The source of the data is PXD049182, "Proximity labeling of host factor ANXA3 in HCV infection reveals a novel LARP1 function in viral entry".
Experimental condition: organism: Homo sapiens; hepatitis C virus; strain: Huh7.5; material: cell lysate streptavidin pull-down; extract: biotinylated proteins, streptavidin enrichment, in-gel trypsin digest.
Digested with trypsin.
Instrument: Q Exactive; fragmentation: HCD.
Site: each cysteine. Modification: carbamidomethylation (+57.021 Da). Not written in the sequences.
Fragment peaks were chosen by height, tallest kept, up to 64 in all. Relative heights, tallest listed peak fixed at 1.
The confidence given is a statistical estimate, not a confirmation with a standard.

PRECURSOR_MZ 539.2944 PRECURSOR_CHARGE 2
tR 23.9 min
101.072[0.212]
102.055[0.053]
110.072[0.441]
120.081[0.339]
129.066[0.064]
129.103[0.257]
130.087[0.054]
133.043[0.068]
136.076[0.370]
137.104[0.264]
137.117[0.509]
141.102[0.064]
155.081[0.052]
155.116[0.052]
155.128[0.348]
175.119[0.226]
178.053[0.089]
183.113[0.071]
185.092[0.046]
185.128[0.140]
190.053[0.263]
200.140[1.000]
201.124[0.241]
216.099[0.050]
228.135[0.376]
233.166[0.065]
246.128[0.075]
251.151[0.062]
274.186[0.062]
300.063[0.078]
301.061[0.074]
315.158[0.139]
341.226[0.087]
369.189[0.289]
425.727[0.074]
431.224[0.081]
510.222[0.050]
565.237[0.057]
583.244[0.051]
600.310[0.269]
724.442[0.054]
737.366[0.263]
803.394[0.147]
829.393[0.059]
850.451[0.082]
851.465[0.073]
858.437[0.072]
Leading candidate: NIIHGSDSVK[Label:13C(6)15N(2)] (0.45)
Observed mass: 1076.574 Da
Fragment assignments: 155.128 (y1+); 341.226 (y3+); 600.310 (y6+); 850.451 (y8+); 425.727 (y8++); 228.135 (b2+); 737.366 (b7+); 369.189 (b7++); 137.117 (y1-H2O+); 200.140 (a2+); 251.151 (internal IH); 110.072 (H immonium)